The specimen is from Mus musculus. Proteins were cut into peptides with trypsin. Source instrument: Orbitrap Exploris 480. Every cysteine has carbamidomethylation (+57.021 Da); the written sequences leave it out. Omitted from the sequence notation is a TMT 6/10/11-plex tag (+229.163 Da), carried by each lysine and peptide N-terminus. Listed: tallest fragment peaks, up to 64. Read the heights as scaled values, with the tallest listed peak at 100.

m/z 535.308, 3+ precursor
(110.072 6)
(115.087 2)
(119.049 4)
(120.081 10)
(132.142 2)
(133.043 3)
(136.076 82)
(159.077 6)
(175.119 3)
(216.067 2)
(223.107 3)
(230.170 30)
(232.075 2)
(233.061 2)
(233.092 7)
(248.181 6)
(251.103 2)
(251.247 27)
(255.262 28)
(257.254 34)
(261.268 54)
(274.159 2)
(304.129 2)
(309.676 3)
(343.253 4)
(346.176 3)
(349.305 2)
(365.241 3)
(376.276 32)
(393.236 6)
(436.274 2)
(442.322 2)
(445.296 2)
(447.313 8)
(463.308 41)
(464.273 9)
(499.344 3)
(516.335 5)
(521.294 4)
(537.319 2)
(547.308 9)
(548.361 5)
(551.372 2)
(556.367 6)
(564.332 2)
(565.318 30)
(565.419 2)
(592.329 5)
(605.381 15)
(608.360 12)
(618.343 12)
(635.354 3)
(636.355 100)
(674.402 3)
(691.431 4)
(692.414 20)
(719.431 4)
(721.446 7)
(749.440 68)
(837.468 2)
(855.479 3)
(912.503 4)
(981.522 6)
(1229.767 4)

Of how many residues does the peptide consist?
A total of 11 residues.

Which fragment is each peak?
376.276 [y1 +K]; 463.308 [y2 +S]; 605.381 [y4 +AA]; 692.414 [y5 +S]; 855.479 [y6 +Y]; 393.236 [b1 +Y]; 464.273 [b2 +A]; 565.318 [b3 +T]; 636.355 [b4 +A]; 749.440 [b5 +L]; 912.503 [b6 +Y]; 445.296 [y2-H2O]; 516.335 [y3-H2O]; 674.402 [y5-H2O]; 837.468 [y6-H2O]; 547.308 [b3-H2O]; 618.343 [b4-H2O]; 981.522 [b7-H2O]; 365.241 [a1]; 436.274 [a2]; 537.319 [a3]; 608.360 [a4]; 721.446 [a5]; 159.077 [int(SA)]; 223.107 [int(YS-CO)]; 233.092 [int(YS-H2O)]; 251.103 [int(YS)]; 136.076 [immonium Y]; 230.170 [tag ion]

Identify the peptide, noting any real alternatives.
YATALYSAASK
Match confidence: near certain

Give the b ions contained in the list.
b1, b2, b3, b4, b5 and b6.